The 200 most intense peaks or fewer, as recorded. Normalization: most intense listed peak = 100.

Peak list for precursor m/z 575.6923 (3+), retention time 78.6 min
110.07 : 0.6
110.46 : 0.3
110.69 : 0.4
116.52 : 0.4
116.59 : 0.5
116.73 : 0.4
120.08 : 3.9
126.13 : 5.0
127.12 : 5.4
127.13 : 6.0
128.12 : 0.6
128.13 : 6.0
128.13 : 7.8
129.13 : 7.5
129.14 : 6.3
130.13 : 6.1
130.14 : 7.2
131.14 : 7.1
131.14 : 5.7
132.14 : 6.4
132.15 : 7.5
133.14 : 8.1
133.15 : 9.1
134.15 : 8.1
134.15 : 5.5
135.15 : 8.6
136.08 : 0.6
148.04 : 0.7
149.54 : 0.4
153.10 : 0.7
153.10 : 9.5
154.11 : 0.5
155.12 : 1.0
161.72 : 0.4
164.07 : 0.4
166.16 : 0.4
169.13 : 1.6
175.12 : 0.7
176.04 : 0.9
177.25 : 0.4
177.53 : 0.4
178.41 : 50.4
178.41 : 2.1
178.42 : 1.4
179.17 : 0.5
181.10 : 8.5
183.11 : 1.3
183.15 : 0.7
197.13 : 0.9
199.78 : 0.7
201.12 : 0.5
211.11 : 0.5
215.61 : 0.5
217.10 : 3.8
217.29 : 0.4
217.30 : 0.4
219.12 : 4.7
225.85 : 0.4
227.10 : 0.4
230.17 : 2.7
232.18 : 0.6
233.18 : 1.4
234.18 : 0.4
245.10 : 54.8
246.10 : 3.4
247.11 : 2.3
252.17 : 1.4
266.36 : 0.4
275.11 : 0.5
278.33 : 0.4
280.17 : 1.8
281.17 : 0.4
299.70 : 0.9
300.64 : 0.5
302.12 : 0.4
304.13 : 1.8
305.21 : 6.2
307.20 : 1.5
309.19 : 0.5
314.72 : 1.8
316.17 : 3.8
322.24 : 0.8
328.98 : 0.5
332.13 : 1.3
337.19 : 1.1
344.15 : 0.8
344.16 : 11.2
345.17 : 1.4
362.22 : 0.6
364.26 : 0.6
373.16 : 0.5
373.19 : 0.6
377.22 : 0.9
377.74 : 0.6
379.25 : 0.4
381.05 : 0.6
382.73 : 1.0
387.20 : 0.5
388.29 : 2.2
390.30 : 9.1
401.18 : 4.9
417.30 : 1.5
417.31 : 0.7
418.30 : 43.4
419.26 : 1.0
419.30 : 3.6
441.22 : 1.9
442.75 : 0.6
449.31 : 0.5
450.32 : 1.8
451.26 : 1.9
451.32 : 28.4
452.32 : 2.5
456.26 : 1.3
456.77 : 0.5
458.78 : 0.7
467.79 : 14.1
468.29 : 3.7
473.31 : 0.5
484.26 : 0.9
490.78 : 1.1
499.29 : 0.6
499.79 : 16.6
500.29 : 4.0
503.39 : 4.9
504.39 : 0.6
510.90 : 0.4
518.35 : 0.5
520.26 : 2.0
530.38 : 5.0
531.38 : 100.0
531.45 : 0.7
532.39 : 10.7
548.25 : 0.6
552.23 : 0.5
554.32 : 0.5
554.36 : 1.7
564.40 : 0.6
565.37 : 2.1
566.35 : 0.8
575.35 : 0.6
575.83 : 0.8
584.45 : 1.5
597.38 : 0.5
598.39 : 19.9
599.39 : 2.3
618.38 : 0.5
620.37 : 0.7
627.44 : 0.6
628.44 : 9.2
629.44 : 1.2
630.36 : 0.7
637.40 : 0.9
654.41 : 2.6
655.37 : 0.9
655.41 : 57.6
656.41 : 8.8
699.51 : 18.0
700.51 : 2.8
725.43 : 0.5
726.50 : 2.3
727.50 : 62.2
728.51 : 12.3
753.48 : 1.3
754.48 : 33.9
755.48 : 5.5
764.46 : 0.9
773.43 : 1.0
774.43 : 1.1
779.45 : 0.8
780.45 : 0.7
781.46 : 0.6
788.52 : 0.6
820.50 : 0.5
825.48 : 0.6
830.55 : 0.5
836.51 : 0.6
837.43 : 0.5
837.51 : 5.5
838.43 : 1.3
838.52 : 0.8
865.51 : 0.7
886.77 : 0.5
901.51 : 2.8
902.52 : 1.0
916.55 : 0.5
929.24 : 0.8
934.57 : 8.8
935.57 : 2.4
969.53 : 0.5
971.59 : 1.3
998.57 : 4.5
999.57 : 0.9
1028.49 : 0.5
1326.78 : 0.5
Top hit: [TMTpro]-LIPVPM[Oxidation]VGFK[TMTpro] (99%)
Modified residues: a TMTpro tag on the N-terminus, oxidation on M6 and a TMTpro tag on K10
Formula: C70[13C]14H139N13[15N]4O18S
Monoisotopic mass: 1724.0556 Da
Error: -0.3 ppm
Matched intensity: 81%
Bond coverage: 9 of 9
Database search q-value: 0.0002
Peak annotations:
  451.32 y1
  598.39 y2
  299.70 y2^2
  655.41 y3
  754.48 y4
  377.74 y4^2
  901.51 y5
  451.26 y5^2
  998.57 y6
  499.79 y6^2
  418.30 b1
  531.38 b2
  628.44 b3
  727.50 b4
  971.59 b6
  637.40 y3-H2O
  837.51 y5-CH4SO
  419.26 y5-CH4SO^2
  442.75 y5-NH3^2
  934.57 y6-CH4SO
  467.79 y6-CH4SO^2
  390.30 a1
  503.39 a2
  699.51 a4
  554.36 p-CH4SO^3
  169.13 internal PV-CO
  197.13 internal PV
  217.10 internal PM[Oxidation]-CO
  219.12 internal M[Oxidation]V-CO
  245.10 internal PM[Oxidation]
  247.11 internal M[Oxidation]V
  304.13 internal M[Oxidation]VG
  344.16 internal VPM[Oxidation]
  401.18 internal PM[Oxidation]VG
  441.22 internal PVPM[Oxidation]
  548.25 internal PM[Oxidation]VGF
  120.08 immonium F
  305.21 cleaved tag
  126.13 reporter
  127.12 reporter
  127.13 reporter
  128.12 reporter
  128.13 reporter
  128.13 reporter
  129.13 reporter
  129.14 reporter
  130.13 reporter
  130.14 reporter
  131.14 reporter
  131.14 reporter
  132.14 reporter
  132.15 reporter
  133.14 reporter
  133.15 reporter
  134.15 reporter
  134.15 reporter
  135.15 reporter
  246.10 internal PM[Oxidation] 13C
  345.17 internal VPM[Oxidation] 13C
  419.30 b1 13C
  452.32 y1 13C
  468.29 y6-CH4SO^2 13C
  500.29 y6^2 13C
  504.39 a2 13C
  532.39 b2 13C
  599.39 y2 13C
  629.44 b3 13C
  656.41 y3 13C
  700.51 a4 13C
  728.51 b4 13C
  755.48 y4 13C
  838.52 y5-CH4SO 13C
  902.52 y5 13C
  935.57 y6-CH4SO 13C
  999.57 y6 13C

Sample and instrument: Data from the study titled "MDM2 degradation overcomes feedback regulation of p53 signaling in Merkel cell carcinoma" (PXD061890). organism=Homo sapiens. The digestion used trypsin. Mass spectrometer Orbitrap Fusion Lumos, fragmentation HCD.